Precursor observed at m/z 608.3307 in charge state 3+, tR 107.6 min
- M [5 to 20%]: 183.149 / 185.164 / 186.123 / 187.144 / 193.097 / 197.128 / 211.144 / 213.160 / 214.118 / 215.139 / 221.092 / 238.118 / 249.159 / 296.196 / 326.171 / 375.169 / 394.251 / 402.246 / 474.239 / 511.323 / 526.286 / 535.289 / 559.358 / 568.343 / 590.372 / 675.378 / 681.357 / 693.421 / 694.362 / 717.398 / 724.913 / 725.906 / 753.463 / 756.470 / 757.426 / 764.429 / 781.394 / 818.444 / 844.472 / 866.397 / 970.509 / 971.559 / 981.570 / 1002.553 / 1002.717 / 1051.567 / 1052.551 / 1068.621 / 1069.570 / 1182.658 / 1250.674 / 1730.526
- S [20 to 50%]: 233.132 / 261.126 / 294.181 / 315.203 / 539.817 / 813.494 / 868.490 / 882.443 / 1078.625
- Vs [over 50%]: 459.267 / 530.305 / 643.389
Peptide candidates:
1. M(+15.99)LNVVGDPIDGKGPVPAK: 99%
Mods: oxidation on M1 | Elemental formula: C80H135N21O25S | Matched intensity: 33% | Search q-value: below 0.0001 | Protein match: ATP synthase subunit beta 2 (atpD2, Q8KAC9) | Protein positions: 89-106 | Taxon: Chlorobaculum tepidum | Precursor neutral mass: 1821.970 Da | Stretches of unproven order: M1-L2, G6-D7, G11-K12, P14-V15, P16-K18
Fragment assignments:
b2-CH4SO	197.128
a2	233.132
b2	261.126
int(PVP)	294.181
y3	315.203
int(DPI)	326.171
b3	375.169
b4	474.239
y5	511.323
y11^2	539.817
y6	568.343
y14^2	675.378
b7-CH4SO	681.357
y15^2	724.913
y8	753.463
y9	868.490
y10	981.570
y11	1078.625
y13	1250.674
Likely also present: VLM(+15.99)KPATPGTGLIAGGAVR, 3+, precursor 609.02. Ions: b2 213.160, y4 402.246, y5 459.267, y6 530.305, y7 643.389, y8 756.470, b7 757.426, y9 813.494, y11 971.559, y12 1068.621, b11 1069.570, b12 1182.658

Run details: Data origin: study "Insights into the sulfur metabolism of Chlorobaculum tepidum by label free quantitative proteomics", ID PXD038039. Organism(s): Chlorobaculum tepidum TLS. Conditions of this sample: material: whole cell lysate; time: 40 hours post incubation. The proteins were cleaved with trypsin. Fragmented by HCD.